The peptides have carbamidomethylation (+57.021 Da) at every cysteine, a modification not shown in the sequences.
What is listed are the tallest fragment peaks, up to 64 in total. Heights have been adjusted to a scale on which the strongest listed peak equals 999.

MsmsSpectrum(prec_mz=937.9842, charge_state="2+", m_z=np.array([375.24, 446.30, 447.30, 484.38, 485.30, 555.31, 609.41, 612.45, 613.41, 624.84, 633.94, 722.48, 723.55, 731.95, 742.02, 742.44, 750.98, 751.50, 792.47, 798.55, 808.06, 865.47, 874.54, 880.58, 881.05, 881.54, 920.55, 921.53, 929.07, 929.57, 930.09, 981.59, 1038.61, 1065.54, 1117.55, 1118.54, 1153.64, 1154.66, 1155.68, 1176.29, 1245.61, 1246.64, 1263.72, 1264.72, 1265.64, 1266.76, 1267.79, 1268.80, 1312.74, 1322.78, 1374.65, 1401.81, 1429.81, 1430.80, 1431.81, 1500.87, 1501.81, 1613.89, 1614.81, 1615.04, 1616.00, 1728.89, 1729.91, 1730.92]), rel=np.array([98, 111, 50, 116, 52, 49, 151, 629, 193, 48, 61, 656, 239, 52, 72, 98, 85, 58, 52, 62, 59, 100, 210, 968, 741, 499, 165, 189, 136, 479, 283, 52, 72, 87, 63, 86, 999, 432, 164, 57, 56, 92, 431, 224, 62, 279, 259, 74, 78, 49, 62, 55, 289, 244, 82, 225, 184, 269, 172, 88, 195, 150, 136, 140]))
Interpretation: DRVIQPTGNGDLYALDK - 99%
Molecular formula: C81H131N23O28
From protein: Pyrrolo-quinoline quinone repeat domain-containing protein (BAE27_10565, A0A1E7YL61)
Neutral mass: 1873.954 Da
Order not fixed by the main ion series: R2-I4, P6-T7, G8-N9
Ion assignments: y3 = 375.24, y4 = 446.30, y5 = 609.41, y6 = 722.48, y10 = 1065.54, y12 = 1263.72, y16++ = 880.58, b4 = 484.38, b5 = 612.45, b9 = 981.59, b10 = 1038.61, b11 = 1153.64, b12 = 1266.76, b12++ = 633.94, b13 = 1429.81, b14 = 1500.87, b14++ = 750.98, b15 = 1613.89, b16 = 1728.89, y12-H2O = 1245.61, y12-NH3 = 1246.64, y13-NH3 = 1374.65, b7-H2O = 792.47, a13 = 1401.81, parent-H2O++ = 929.07, b5 iso1 = 613.41, y6 iso1 = 723.55, b11 iso1 = 1154.66, y12 iso1 = 1264.72, b12 iso1 = 1267.79, b13 iso1 = 1430.80, b14 iso1 = 1501.81, b15 iso1 = 1614.81, b16 iso1 = 1729.91

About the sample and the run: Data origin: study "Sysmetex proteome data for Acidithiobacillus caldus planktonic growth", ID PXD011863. The sample material stems from Acidithiobacillus caldus. The proteins underwent trypsin digestion. The mass spectrometer was LTQ Orbitrap Elite. Low-resolution MS/MS; allow 0.5 m/z on fragment masses.